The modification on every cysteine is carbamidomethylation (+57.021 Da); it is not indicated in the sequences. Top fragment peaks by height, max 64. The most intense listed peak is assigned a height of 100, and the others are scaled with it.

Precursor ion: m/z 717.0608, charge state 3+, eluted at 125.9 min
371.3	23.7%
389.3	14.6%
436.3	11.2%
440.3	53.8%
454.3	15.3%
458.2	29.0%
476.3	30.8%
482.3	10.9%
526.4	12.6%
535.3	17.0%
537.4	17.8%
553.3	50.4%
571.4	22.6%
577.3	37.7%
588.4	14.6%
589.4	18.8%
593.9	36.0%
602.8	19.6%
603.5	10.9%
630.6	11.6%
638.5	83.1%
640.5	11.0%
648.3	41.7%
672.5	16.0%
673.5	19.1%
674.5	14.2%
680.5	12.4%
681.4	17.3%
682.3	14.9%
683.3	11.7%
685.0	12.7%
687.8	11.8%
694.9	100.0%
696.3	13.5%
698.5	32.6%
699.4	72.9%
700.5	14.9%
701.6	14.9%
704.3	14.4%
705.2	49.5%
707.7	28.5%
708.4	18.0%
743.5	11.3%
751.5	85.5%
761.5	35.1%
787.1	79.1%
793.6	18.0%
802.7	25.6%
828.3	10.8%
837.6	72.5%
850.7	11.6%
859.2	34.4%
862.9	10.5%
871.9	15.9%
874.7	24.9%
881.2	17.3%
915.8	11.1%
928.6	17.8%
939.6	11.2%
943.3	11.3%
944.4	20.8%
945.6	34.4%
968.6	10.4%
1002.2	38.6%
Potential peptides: {"DRHAYYIATLALIATSLEK": "99%"}
PTMs: none
Molecular formula: C98H157N25O29
Explained intensity: 47%
Cleavages seen: 10 of 18
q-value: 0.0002
Species: Staphylococcus aureus
Observed mass: 2148.161 Da
Residues the ladder does not order: D1-R2, H3-Y6, I7-L10, L17-E18
Annotation:
- 371.3: y3-H2O+
- 389.3: y3+
- 476.3: y4+
- 577.3: y5+
- 602.8: b10++
- 638.5: b11++
- 648.3: y6+
- 672.5: y13++
- 694.9: b12++
- 743.5: y7-H2O+
- 751.5: b13++
- 761.5: y7+
- 787.1: b14++
- 837.6: b15++
- 874.7: y8+
- 881.2: b16++
- 928.6: b17-H2O++ or y9-NH3+
- 939.6: y17++
- 945.6: y9+
- 1002.2: b18++

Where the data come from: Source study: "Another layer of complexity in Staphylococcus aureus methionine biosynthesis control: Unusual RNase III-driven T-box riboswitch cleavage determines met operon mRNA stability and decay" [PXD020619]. The sample was sourced from Staphylococcus aureus subsp. aureus str. Newman. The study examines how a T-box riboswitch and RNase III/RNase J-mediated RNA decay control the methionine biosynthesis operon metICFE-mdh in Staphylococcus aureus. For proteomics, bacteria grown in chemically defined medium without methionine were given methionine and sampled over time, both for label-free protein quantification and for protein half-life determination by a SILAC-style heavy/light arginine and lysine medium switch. Glass-bead lysis, TCEP reduction, iodoacetamide alkylation, tryptic in-solution digest, C18 ZipTip desalting; nanoLC (20 cm C18, 180 min acetonitrile gradient) on Orbitrap Elite/Velos Pro, full scan at 60,000 resolution, top-20 CID MS/MS in ion trap. The digesting enzyme was trypsin. Fragmentation by CID. Fragment tolerance: 0.5 m/z.